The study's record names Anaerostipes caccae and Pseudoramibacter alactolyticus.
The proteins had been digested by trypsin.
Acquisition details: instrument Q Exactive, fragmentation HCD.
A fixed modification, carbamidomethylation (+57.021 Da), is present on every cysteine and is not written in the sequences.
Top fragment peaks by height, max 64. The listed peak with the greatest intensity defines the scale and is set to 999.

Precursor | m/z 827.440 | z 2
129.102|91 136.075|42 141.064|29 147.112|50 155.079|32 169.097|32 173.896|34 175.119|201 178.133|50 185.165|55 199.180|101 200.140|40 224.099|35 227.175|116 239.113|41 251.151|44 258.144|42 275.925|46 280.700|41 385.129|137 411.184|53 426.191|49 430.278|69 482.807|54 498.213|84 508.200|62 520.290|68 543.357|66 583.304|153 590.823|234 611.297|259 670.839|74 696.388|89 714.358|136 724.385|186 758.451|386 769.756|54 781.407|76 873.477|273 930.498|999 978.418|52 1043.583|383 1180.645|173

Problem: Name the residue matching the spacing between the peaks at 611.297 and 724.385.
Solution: They sit 113.088 apart, and that matches leucine or isoleucine (L/I) (residue mass 113.084).

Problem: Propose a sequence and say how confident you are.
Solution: LISCHLGN(+0.98)GASIAAIR (almost certain, 99%)

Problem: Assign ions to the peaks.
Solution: 175.119 (y1), 199.180 (a2), 227.175 (b2), 251.151 (internal HL), 385.129 (internal SCH), 411.184 (internal CHL), 430.278 (y4), 498.213 (internal ISCH), 543.357 (y5), 583.304 (a5), 590.823 (y12++), 611.297 (b5), 670.839 (y13++), 696.388 (a6), 714.358 (y14++), 724.385 (b6), 758.451 (y8), 781.407 (b7), 873.477 (y9), 930.498 (y10), 1043.583 (y11), 1180.645 (y12)